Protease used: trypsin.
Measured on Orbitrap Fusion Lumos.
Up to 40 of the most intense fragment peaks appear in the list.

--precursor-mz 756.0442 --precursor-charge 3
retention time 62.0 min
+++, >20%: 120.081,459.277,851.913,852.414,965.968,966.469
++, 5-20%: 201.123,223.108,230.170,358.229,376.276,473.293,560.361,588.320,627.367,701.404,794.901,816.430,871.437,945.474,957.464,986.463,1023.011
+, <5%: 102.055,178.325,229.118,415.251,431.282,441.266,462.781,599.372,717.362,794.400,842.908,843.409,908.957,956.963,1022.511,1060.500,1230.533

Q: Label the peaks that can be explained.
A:
y2 +FG: 223.11
b2 +[TMT6plex]-GA: 358.23
b3 +T: 459.28
b5 +PA: 627.37
b7 +ED: 871.44
b8 +D: 986.46
b10 +ED: 1230.53
b11²⁺ +K[TMT6plex]: 794.40
b12²⁺ +D: 851.91
b14²⁺ +ID: 965.97
b15²⁺ +L: 1022.51
b3-H2O: 441.27
b12-H2O²⁺: 842.91
b14-H2O²⁺: 956.96
a3: 431.28
a5: 599.37
internal-DI-CO: 201.12
internal-DI: 229.12
internal-DK[TMT6plex]: 473.29
internal-DK[TMT6plex]D: 588.32
internal-DK[TMT6plex]DI: 701.40
internal-DEDK[TMT6plex]: 717.36
E immonium: 102.06
F immonium: 120.08
tag ion: 230.17
b11²⁺ M+1: 794.90
b12-H2O²⁺ M+1: 843.41
b12²⁺ M+1: 852.41
b14-H2O²⁺ M+1: 957.46
b14²⁺ M+1: 966.47

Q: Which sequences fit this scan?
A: [TMT6plex]-GATPAEDDEDK[TMT6plex]DIDLFG
Reliability: 0.99
Other contenders: none found

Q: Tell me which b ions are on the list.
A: b2, b3, b5, b7, b8, b10, b11, b12, b14 and b15.

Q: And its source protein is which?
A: Elongation factor 1-delta (Eef1d, P57776), residues 145 to 161.

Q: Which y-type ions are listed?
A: y2.

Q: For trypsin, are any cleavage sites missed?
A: Missed cleavage count: 1; located after K11.